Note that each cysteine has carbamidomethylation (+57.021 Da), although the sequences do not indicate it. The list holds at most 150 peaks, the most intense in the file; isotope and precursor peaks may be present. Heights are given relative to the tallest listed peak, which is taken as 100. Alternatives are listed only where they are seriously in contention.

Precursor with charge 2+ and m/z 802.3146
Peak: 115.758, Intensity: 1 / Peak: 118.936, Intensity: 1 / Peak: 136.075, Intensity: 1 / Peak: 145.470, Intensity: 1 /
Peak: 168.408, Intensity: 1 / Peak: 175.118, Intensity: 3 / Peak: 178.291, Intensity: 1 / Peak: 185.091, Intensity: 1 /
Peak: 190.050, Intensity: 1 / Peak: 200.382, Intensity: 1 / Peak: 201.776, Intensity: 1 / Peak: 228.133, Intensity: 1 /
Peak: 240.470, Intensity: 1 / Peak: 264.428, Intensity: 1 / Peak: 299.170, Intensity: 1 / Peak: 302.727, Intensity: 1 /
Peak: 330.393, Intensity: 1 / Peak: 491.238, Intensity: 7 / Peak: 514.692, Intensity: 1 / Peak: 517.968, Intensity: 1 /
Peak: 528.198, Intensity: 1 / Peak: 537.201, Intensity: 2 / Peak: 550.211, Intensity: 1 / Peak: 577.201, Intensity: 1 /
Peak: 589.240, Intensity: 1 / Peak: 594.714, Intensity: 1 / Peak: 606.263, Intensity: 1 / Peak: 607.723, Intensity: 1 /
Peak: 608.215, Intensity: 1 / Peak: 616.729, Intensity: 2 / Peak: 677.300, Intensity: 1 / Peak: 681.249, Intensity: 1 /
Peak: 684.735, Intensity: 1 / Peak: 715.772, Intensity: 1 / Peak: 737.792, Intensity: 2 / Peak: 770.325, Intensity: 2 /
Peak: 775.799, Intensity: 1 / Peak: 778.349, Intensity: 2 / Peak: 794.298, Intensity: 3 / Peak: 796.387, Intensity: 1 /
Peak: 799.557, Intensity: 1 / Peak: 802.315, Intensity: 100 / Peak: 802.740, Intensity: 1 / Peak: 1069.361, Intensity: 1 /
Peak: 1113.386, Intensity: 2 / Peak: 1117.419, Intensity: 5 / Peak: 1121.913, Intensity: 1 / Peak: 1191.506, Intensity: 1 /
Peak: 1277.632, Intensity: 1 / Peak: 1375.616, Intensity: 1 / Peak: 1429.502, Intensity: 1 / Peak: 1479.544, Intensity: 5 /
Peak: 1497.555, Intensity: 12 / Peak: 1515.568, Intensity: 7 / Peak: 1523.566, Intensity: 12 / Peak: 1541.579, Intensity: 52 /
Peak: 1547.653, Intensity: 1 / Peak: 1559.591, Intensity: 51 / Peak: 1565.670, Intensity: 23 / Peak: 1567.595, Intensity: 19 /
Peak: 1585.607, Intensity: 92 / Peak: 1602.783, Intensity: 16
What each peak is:
y1 +R 175.118
y4 +AMN 491.238
y5 +D 606.263
y6 +A 677.300
y7 +T 778.349
y10 +ATE[Cation:Ca] 1117.419
y11²⁺ +D 616.729
y12²⁺ +E 681.249
y13²⁺ +L 737.792
b10 1113.386
b13 +AMN 1429.502
y5-NH3 589.240
y9-H2O²⁺ 514.692
y10-H2O²⁺ 550.211
y11-H2O²⁺ 607.723
y11-NH3²⁺ 608.215
parent²⁺ 802.315
Candidate: ELEDATETADAMNR plus a calcium ion in place of two protons (+37.947 Da), site not determined
Est. probability: 40%
Precursor neutral mass: 1602.615 Da

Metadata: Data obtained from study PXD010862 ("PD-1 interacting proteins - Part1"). Species sampled: Mus musculus. The sample: material: CD4+ effector T cells; extract: Strep-Tactin affinity purification of PD-1 complexes. The protease used was trypsin. Tandem mass spectra were obtained on Orbitrap Fusion Lumos. These are deconvoluted peaks, so an ion of higher charge, the precursor included, can appear at its 1+ m/z.